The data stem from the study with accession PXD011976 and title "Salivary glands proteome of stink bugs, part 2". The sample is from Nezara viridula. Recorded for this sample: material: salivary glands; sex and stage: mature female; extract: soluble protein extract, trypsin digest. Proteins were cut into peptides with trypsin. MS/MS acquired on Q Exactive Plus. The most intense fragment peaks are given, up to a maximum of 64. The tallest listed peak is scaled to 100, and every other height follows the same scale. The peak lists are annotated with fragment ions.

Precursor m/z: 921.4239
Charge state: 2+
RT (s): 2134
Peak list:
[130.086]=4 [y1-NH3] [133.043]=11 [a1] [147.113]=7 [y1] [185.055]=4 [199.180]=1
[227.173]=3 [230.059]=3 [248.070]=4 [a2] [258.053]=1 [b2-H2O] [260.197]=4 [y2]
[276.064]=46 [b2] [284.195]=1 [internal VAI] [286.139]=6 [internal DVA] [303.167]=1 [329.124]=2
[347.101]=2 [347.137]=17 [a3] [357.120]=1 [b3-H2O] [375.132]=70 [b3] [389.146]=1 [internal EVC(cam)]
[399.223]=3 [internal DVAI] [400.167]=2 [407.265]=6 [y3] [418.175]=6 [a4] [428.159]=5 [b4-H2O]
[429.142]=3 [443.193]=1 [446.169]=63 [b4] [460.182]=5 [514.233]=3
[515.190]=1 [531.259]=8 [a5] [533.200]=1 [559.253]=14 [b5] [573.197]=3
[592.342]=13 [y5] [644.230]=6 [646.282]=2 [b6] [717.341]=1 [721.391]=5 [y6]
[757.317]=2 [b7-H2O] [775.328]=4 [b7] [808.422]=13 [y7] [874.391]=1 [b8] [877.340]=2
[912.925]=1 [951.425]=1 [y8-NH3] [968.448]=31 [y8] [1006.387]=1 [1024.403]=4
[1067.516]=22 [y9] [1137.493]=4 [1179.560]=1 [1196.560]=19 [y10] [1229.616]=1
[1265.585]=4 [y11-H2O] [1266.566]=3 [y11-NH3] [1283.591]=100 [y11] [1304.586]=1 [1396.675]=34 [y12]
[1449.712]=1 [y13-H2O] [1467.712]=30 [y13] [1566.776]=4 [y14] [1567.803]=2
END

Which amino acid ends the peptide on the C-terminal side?
Lysine, written K.

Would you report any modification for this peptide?
Yep: carbamidomethylation on C1 and carbamidomethylation on C9.

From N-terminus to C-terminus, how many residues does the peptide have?
16 amino acid residues.

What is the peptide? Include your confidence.
C(cam)DVAISEVC(cam)SEGQFIK
Reliability: 0.99
Lower-ranked matches: none

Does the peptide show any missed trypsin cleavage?
Zero missed sites.

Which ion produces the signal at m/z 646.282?
At m/z 646.282: b6, corresponding to the first 6 residues (CDVAIS), charge 1+.